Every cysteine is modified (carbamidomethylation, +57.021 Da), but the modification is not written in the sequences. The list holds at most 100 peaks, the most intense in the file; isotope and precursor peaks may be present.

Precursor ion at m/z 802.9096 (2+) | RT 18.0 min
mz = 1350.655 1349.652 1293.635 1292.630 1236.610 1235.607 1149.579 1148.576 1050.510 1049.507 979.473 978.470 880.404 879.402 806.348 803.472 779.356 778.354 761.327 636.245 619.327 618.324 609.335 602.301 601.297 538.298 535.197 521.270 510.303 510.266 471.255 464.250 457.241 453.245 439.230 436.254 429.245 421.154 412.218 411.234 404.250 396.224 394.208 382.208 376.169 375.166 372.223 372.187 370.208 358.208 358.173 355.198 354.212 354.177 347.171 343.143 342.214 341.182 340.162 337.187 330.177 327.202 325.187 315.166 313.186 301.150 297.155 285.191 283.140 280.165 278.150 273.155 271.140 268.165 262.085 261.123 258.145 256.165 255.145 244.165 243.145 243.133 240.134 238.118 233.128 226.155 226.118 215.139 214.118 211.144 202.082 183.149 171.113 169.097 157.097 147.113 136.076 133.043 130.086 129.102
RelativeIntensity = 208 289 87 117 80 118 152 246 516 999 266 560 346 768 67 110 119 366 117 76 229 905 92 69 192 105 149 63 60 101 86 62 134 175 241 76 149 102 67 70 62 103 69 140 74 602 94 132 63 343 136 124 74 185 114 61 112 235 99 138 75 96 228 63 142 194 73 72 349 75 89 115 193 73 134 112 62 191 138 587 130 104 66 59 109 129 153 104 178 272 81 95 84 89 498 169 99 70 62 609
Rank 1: GVVGGSVAVTCPYNPK - 99%
Modified residues: only the fixed ones
Formula: C70H113N19O22S
Calculated monoisotopic mass: 1603.8028 Da
Share of listed intensity explained: 72%
Cleavages seen: 14 of 15
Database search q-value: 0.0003
Stretches of unproven order: G1-V2
Assignments: 147.11 is y1 +K, 244.17 is y2 +P, 358.21 is y3 +N, 521.27 is y4 +Y, 618.32 is y5 +P, 778.35 is y6 +C, 879.40 is y7 +T, 978.47 is y8 +V, 1049.51 is y9 +A, 1148.58 is y10 +V, 1235.61 is y11 +S, 1292.63 is y12 +G, 1349.65 is y13 +G, 157.10 is b2 +GV, 256.17 is b3 +V, 313.19 is b4 +G, 370.21 is b5 +G, 457.24 is b6 +S, 130.09 is y1-NH3, 226.16 is y2-H2O, 341.18 is y3-NH3, 601.30 is y5-NH3, 761.33 is y6-NH3, 439.23 is b6-H2O, 538.30 is b7-H2O, 609.34 is b8-H2O, 129.10 is a2, 285.19 is a4, 342.21 is a5, 429.25 is a6, 171.11 is internal-VA, 202.08 is internal-GGS, 214.12 is internal-VGG, 233.13 is internal-PY-CO, 240.13 is internal-SVA-H2O, 258.15 is internal-SVA, 261.12 is internal-PY, 262.09 is internal-TC, 301.15 is internal-VGGS, 315.17 is internal-GSVA, 375.17 is internal-PYN, 421.15 is internal-CPY, 535.20 is internal-CPYN, 133.04 is Imm-C(cam), 136.08 is Imm-Y, 376.17 is internal-PYN iso1, 602.30 is y5-NH3 iso1, 619.33 is y5 iso1, 779.36 is y6 iso1, 880.40 is y7 iso1, 979.47 is y8 iso1, 1050.51 is y9 iso1, 1149.58 is y10 iso1, 1236.61 is y11 iso1, 1293.64 is y12 iso1, 1350.66 is y13 iso1

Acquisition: The protein sample was treated with trypsin for digestion. How were the spectra acquired? On Q Exactive, using HCD.